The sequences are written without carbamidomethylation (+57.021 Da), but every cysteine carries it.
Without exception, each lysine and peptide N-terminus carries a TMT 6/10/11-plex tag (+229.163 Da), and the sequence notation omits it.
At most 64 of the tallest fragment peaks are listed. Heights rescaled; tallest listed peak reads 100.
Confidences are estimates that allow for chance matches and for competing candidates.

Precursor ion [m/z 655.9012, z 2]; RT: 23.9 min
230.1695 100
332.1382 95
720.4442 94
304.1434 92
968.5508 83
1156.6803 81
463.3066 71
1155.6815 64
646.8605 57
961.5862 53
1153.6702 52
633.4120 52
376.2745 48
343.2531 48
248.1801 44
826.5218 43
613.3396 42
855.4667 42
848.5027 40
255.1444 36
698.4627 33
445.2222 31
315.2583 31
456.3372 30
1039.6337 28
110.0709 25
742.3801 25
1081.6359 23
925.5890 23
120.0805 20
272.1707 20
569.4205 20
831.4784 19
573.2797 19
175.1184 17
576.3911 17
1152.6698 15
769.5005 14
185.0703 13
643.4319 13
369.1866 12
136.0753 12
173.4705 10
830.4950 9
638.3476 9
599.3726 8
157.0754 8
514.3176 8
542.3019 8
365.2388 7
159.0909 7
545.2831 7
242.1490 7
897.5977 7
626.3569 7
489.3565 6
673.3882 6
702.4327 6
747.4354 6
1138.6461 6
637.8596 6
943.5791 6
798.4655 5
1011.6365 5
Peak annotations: [(175.1184, "y1"), (272.1707, "y2"), (542.3019, "y5"), (613.3396, "y6"), (742.3801, "y7"), (855.4667, "y8"), (968.5508, "y9"), (343.2531, "b1"), (456.3372, "b2"), (569.4205, "b3"), (698.4627, "b4"), (769.5005, "b5"), (826.5218, "b6"), (925.5890, "b7"), (1039.6337, "b8"), (255.1444, "y2-NH3"), (369.1866, "y3-NH3"), (315.2583, "a1"), (897.5977, "a7"), (1011.6365, "a8"), (230.1695, "intact tag")]
Proposed peptide: ILLEAGVNPR [confident]
Chemical formula: C56[13C]4H104N15[15N]O16
Monoisotopic mass: 1309.7921 Da
Share of listed intensity explained: 36%
Precursor neutral mass: 1309.788 Da

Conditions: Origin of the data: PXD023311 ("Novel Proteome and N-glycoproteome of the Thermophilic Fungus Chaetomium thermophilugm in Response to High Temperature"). The sample was obtained from Thermochaetoides thermophila. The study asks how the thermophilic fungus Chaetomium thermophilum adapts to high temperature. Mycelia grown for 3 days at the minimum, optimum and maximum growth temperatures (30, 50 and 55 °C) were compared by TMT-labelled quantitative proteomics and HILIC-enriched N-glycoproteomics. Experimental condition: strain: CGMCC 3.17990; material: mycelium; medium: CCM medium; time: 3 days growth; temperature: 30, 50 and 55 °C mixed in one TMT set; fraction: 17. Protein cleavage by trypsin. Note that the data were acquired on Q Exactive Plus with HCD fragmentation.